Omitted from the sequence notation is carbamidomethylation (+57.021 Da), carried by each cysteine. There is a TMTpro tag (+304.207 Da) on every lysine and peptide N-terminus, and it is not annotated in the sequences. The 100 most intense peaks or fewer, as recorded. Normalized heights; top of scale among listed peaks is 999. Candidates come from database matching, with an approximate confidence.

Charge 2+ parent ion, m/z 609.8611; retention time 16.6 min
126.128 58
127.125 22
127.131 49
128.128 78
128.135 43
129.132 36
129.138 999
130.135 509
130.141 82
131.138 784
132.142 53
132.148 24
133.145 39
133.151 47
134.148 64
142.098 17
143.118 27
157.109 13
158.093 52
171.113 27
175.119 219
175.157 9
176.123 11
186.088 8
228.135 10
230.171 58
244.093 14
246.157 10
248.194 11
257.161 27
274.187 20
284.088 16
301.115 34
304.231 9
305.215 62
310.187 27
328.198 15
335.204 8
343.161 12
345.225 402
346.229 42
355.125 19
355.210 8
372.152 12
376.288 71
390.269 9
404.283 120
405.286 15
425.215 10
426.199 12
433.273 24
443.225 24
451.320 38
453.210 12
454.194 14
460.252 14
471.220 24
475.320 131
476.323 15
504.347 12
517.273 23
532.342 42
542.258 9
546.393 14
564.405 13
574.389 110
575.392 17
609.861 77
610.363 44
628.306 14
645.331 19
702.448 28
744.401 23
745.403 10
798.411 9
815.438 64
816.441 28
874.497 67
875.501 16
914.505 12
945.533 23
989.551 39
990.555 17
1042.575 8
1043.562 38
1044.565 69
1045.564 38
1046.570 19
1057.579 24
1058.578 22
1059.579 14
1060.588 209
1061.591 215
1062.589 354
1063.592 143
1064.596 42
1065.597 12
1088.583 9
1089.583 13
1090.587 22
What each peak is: 126.128 is reporter ion, 127.125 is reporter ion, 127.131 is reporter ion, 128.128 is reporter ion, 128.135 is reporter ion, 129.132 is reporter ion, 129.138 is reporter ion, 130.135 is reporter ion, 130.141 is reporter ion, 131.138 is reporter ion, 132.142 is reporter ion, 132.148 is reporter ion, 133.145 is reporter ion, 133.151 is reporter ion, 134.148 is reporter ion, 143.118 is int AV-CO, 157.109 is y1-H2O, 158.093 is y1-NH3, 171.113 is int AV, 175.119 is y1, 176.123 is y1 13C, 186.088 is int QG, 228.135 is int VQ, 244.093 is int GDA, 257.161 is y2-NH3, 274.187 is y2, 301.115 is int QGD, 305.215 is tag ion, 328.198 is y3-NH3, 343.161 is int GDAV, 345.225 is y3, 346.229 is y3 13C, 372.152 is int QGDA, 376.288 is a1, 404.283 is b1, 405.286 is b1 13C, 443.225 is y4-NH3, 460.252 is y4, 475.320 is b2, 476.323 is b2 13C, 517.273 is y5, 546.393 is a3, 574.389 is b3, 575.392 is b3 13C, 609.861 is precursor^2+, 610.363 is precursor^2+ 13C, 628.306 is y6-NH3, 645.331 is y6, 702.448 is b4, 744.401 is y7, 745.403 is y7 13C, 798.411 is y8-NH3, 815.438 is y8, 816.441 is y8 13C, 874.497 is b6, 875.501 is b6 13C, 945.533 is b7
Possible identities: {"VAVQGDAVR": "99%"}
Modified residues: only the fixed ones
Formula: C46[13C]7H92N14[15N]2O16
Theoretical neutral mass: 1217.7053 Da
Error: +1.9 ppm
Intensity explained: 74%
Measured neutral mass: 1217.708 Da

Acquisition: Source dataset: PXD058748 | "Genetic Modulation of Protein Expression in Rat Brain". Material from Rattus norvegicus was analysed. Protease: trypsin. Instrument: Orbitrap Fusion (fragmentation by HCD).